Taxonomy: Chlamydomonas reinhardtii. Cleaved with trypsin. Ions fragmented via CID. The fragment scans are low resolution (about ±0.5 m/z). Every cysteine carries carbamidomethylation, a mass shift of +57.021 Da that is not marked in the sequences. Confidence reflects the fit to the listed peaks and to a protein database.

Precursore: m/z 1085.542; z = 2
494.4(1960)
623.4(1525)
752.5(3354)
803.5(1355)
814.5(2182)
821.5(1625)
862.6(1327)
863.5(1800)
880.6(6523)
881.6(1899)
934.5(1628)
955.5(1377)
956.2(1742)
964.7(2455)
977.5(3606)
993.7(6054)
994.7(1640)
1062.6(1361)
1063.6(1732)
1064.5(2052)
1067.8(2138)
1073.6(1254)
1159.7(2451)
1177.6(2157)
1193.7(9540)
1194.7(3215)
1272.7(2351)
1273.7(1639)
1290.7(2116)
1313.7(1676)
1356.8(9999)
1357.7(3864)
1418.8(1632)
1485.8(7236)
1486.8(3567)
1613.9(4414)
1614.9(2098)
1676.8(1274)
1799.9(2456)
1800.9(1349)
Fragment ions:
494.4 → y4+
623.4 → y5+
752.5 → y6+
814.5 → b6+
862.6 → y7-H2O+
863.5 → y7-NH3+
880.6 → y7+
881.6 → y7+ isotope
955.5 → y15-H2O++
964.7 → y15++
977.5 → b7+
993.7 → y8+
994.7 → y8+ isotope
1062.6 → y9-H2O+ or a8+
1063.6 → y9-NH3+
1073.6 → b8-NH3+
1159.7 → b9-H2O+
1177.6 → b9+
1193.7 → y10+
1194.7 → y10+ isotope
1272.7 → b10-H2O+
1290.7 → b10+
1356.8 → y11+
1357.7 → y11+ isotope
1418.8 → b11+
1485.8 → y12+
1486.8 → y12+ isotope
1613.9 → y13+
1614.9 → y13+ isotope
1676.8 → b13+
1799.9 → y14+
1800.9 → y14+ isotope
ID: LEQWQEYLSLQEEYALK
Probability: 99%
Chemical formula: C100H148N22O32
Share of listed intensity explained: 88%
Bond coverage: 11 of 16
Protein: ATP-dependent Clp protease proteolytic subunit (CHLRE_07g331500v5, A8IH07)
Measured neutral mass: 2169.069 Da